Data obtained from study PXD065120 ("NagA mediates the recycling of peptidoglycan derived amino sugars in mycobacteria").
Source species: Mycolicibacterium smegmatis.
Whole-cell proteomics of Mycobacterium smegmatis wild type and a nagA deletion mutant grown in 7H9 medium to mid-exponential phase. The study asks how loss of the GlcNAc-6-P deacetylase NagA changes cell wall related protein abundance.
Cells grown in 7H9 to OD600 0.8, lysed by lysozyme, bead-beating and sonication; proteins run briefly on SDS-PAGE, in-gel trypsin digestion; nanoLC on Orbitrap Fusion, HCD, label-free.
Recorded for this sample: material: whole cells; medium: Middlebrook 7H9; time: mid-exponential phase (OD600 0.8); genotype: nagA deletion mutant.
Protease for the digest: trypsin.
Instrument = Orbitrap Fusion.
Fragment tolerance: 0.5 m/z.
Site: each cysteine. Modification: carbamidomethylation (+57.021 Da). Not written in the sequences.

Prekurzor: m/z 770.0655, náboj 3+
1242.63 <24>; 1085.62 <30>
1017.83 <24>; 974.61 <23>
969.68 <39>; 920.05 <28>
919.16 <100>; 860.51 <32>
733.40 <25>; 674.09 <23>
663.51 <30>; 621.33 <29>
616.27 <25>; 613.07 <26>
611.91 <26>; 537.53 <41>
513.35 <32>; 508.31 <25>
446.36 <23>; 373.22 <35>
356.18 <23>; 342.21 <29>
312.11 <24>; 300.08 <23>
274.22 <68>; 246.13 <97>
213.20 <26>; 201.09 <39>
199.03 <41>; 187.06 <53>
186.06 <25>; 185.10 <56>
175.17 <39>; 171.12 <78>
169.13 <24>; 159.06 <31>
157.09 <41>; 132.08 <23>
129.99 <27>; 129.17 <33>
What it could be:
1. SWPTPSGEHIDQISSALELLK | highly likely, 90%
PTMs: none
Calculated mass: 2307.1747 Da
Share of listed intensity explained: 39%
Bonds covered: 5 of 20
Neutral mass: 2307.175 Da
Explained peaks: y1-H2O 129.17, immonium W 159.06, y3^2 187.06, a2 246.13, b2 274.22, y3-NH3 356.18, y3 373.22, y17^3 613.07, y8 860.51, y17^2 919.16, y18^2 969.68, y19^2 1017.83